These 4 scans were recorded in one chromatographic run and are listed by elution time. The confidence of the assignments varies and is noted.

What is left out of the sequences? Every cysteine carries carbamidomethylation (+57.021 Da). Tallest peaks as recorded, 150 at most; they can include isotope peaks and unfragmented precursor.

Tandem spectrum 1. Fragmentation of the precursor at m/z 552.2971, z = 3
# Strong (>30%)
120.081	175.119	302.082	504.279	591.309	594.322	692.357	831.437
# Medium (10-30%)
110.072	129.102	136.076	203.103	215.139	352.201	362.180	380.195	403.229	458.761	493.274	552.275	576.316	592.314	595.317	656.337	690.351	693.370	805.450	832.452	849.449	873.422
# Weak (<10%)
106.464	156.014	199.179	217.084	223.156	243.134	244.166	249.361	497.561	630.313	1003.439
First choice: ELHLTPGTLTSTIDR picked at isotope +1
Certainty: near certain
Other possibilities: none close
Measured neutral mass: 1653.869 Da (M+1 peak)
Residues the ladder does not order: E1-L2, P6-T8, I13-D14
Ions assigned:
y5: 591.309
y6: 692.357
b5: 594.322
y1: 175.119
y4: 504.279
b8-H2O: 831.437
b8: 849.449
b3: 380.195
a2: 215.139
y3: 403.229
b5-H2O: 576.316
y5 M+1: 592.314
imm(H): 110.072
b3-H2O: 362.180
a3: 352.201
b4: 493.274
y7: 805.450
b2: 243.134

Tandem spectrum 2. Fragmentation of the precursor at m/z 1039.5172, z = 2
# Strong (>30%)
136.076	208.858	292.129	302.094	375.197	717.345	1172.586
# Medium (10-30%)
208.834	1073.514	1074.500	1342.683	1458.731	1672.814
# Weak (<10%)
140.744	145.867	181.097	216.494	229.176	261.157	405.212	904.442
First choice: YQISQDGIVNEINDINNK picked at isotope +1
Certainty: very likely
Other possibilities: none close
Measured neutral mass: 2077.020 Da (M+1 peak)
Residues the ladder does not order: Y1-Q2, S4-D6, G7-I8, N10-I12, N13-I15, N17-K18
Ions assigned:
b2: 292.129
y3: 375.197
imm(Y): 136.076
y10: 1172.586
y6: 717.345
y9: 1073.514
y12: 1342.683
y15: 1672.814
b3: 405.212
y2: 261.157

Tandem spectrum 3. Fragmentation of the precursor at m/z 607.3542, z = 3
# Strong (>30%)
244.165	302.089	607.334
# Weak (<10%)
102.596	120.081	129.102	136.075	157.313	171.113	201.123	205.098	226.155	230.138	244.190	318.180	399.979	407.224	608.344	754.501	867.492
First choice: FGIVIVSHVPEVAAGVPK picked at isotope +1
Certainty: toss-up
Other possibilities: none close
Measured neutral mass: 1819.041 Da (M+1 peak)
Ions assigned:
y2: 244.165
imm(F): 120.081
b3: 318.180
y9: 867.492
b2: 205.098
y1-H2O: 129.102
y2-H2O: 226.155

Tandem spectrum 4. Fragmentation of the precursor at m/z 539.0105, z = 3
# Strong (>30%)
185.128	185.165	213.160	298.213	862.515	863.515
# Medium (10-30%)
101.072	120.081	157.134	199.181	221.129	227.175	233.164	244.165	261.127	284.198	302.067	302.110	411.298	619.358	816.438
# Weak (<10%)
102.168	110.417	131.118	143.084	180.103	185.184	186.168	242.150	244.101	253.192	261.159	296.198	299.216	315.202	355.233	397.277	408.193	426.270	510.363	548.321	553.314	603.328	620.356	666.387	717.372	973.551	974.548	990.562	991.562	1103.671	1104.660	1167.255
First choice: VIAILLQPVLTHAPK picked at isotope +2
Certainty: near certain
Other possibilities: none close
Measured neutral mass: 1614.010 Da (M+2 peak)
Residues the ladder does not order: V1-I2, P8-V9, T11-H12, P14-K15
Ions assigned:
a2: 185.165
y8: 862.515
int. IAI: 298.213
y8 M+1: 863.515
b2: 213.160
int. IA: 185.128
int. IA-CO: 157.134
int. IL: 227.175
b3: 284.198
int. PVLTHA: 619.358
int. IL-CO: 199.181
y2: 244.165
int. IAIL: 411.298
imm(Q): 101.072
y9-NH3: 973.551
y9: 990.562
y6: 666.387
int. LQ: 242.150
y10: 1103.671
int. LLQ: 355.233
y9-NH3 M+1: 974.548
int. IAI M+1: 299.216
a2 M+1: 186.168
y5: 553.314
b4: 397.277
b5: 510.363
int. PVLTH: 548.321
y9 M+1: 991.562
y3: 315.202

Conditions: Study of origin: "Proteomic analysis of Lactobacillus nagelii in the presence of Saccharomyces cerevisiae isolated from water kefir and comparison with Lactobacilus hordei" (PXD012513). Experimental condition: organism: Liquorilactobacillus hordei; strain: TMW 1.1822; material: whole culture cells; treatment: none (single culture); time: 10 hour; medium: water kefir medium. Digest: trypsin. Run on Q Exactive HF, fragmented with HCD.